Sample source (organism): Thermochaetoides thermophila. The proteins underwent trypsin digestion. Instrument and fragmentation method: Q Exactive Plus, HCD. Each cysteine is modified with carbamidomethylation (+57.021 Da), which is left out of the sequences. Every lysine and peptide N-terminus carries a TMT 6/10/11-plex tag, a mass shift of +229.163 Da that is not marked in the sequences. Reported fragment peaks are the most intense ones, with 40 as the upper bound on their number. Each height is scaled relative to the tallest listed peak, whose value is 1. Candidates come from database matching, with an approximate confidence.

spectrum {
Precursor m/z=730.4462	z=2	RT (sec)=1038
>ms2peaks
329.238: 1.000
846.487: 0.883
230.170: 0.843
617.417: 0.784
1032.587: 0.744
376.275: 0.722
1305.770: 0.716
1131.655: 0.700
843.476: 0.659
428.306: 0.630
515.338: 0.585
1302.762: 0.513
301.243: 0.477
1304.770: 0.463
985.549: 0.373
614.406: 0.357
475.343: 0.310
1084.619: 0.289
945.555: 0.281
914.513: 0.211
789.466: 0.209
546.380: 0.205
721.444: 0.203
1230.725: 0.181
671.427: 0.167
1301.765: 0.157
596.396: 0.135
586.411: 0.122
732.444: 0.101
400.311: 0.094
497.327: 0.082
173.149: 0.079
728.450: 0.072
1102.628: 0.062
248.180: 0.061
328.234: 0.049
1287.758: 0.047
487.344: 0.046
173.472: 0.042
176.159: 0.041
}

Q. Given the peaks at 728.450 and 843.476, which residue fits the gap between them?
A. The separation is 115.026, consistent with aspartate (D) at residue mass 115.027.

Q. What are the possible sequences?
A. {"VVSVGGDAAVK": "99%"}

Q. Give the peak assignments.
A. intact tag = 230.170, a1 = 301.243, b1 = 329.238, y1 = 376.275, a2 = 400.311, b2 = 428.306, y2 = 475.343, a3 = 487.344, b3-H2O = 497.327, b3 = 515.338, y3 = 546.380, a4 = 586.411, b4-H2O = 596.396, b4 = 614.406, y4 = 617.417, b5 = 671.427, p-H2O²⁺ = 721.444, b6 = 728.450, y5 = 732.444, y6 = 789.466, b7 = 843.476, y7 = 846.487, b8 = 914.513, y8 = 945.555, b9 = 985.549, y9 = 1032.587, b10 = 1084.619, y10 = 1131.655

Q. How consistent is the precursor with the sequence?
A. Calculated m/z 730.4479 implies an error of -2.3 ppm.